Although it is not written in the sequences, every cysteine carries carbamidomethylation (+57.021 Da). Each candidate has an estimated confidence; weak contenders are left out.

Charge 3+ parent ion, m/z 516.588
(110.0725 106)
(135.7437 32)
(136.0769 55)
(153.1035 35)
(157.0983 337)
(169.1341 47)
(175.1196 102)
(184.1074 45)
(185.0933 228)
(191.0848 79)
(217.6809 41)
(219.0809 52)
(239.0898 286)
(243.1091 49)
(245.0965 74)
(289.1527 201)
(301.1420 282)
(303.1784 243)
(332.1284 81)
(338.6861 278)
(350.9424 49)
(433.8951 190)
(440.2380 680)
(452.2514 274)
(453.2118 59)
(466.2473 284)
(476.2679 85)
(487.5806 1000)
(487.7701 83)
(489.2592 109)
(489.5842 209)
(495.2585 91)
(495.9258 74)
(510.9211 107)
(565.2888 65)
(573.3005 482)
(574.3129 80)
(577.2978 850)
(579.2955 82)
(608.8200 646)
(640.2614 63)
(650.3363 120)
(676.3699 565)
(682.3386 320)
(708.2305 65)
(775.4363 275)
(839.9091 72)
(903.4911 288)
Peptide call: SPM(+15.99)ANGAGAVVHHQR
Est. probability: 99%
Formula: C63H102N24O20S; Theoretical neutral mass: 1546.7423 Da; Explained intensity: 76%; Backbone bonds with an ion: 12 of 14
Fragment annotation:
110.0725 immonium H
157.0983 a2
175.1196 y1
185.0933 b2
191.0848 int. M(+15.99)A-CO
219.0809 int. M(+15.99)A
243.1091 int. ANG
245.0965 int. PM(+15.99)
289.1527 y4^2+
303.1784 y2
332.1284 b3
338.6861 y5^2+
440.2380 y3
452.2514 y8^2+
453.2118 b5-CH4SO
487.5806 y14^3+
487.7701 y9^2+
495.2585 prec-CH4SO^3+
573.3005 y11^2+
577.2978 y4
608.8200 y12^2+
650.3363 y13-CH4SO^2+
676.3699 y5
682.3386 y13^2+
775.4363 y6
903.4911 y8

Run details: Organism: Homo sapiens. These are HCD spectra.